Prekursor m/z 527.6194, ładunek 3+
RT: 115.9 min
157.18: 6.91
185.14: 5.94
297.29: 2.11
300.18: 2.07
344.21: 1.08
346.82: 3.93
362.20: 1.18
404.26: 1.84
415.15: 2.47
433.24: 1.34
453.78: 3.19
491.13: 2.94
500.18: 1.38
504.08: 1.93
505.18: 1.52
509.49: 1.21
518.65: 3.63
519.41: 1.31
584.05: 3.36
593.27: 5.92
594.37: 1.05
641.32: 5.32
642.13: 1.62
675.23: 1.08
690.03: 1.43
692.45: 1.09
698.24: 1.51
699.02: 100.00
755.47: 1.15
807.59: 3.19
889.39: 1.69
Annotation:
185.14 → b2
300.18 → b3
346.82 → y6^2+
415.15 → b4
453.78 → y8^2+
584.05 → y10^2+
593.27 → y5
594.37 → y5 iso1
641.32 → y11^2+
699.02 → y12^2+
807.59 → y7
889.39 → b8
Match: AIDDLFVDVPAHLR, 0.99
Calculated mass: 1579.8358 Da
Mass error: +0.3 ppm
Share of listed intensity explained: 79%
Backbone bonds with an ion: 7 of 13
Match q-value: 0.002
Neutral mass: 1579.836 Da

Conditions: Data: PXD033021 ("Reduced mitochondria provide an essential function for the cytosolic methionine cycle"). Organism: Paratrimastix pyriformis. Proteins were proteolysed with trypsin. MS instrument: Orbitrap Fusion | fragmentation: CID. Fragments were measured at unit resolution, so match them within 0.5 m/z.